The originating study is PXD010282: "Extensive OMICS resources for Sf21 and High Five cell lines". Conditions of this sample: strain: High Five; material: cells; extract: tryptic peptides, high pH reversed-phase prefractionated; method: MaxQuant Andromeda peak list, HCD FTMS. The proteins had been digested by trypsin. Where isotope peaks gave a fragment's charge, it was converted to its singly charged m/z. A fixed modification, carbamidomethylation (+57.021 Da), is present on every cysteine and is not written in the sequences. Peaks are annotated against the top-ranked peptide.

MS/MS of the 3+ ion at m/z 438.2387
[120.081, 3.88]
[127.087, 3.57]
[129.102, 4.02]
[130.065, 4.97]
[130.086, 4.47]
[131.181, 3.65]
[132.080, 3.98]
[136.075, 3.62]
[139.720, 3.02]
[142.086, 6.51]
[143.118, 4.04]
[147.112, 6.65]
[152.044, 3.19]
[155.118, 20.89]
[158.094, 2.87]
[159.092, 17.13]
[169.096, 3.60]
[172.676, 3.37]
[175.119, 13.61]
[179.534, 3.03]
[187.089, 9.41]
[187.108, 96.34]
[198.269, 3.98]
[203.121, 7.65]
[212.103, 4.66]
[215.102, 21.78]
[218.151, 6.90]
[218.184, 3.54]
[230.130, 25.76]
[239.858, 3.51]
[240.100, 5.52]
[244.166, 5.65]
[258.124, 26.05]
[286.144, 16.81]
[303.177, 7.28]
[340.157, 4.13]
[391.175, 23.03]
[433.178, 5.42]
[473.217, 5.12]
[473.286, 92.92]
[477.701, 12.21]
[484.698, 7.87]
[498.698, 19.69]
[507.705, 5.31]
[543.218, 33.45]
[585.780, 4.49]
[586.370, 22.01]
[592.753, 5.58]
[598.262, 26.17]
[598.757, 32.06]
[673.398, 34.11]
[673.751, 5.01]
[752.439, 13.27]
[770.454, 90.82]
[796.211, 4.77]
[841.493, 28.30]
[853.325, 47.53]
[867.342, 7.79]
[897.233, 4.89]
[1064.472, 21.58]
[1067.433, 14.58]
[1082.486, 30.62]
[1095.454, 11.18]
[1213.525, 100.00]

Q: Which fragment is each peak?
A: y(1)+ +R at 175.119; y(2)+ +Q at 303.177; y(4)+ +GL at 473.286; y(5)+ +L at 586.370; y(6)+ +S at 673.398; y(7)+ +P at 770.454; y(8)+ +A at 841.493; b(2)+ +DV at 215.102; b(3)+ +A at 286.144; y(1)-NH3+ at 158.094; y(7)-H2O+ at 752.439; a(2)+ at 187.108; internal AP at 169.096; internal AW-CO at 230.130; internal AW at 258.124; W immonium at 159.092

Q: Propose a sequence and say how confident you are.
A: DVAWAPSLGLQR (prob. 0.99)

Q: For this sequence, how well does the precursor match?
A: Calculated m/z: 438.2385; error: +0.6 ppm.

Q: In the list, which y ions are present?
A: y1, y2, y4, y5, y6, y7 and y8.

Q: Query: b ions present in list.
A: b2 and b3.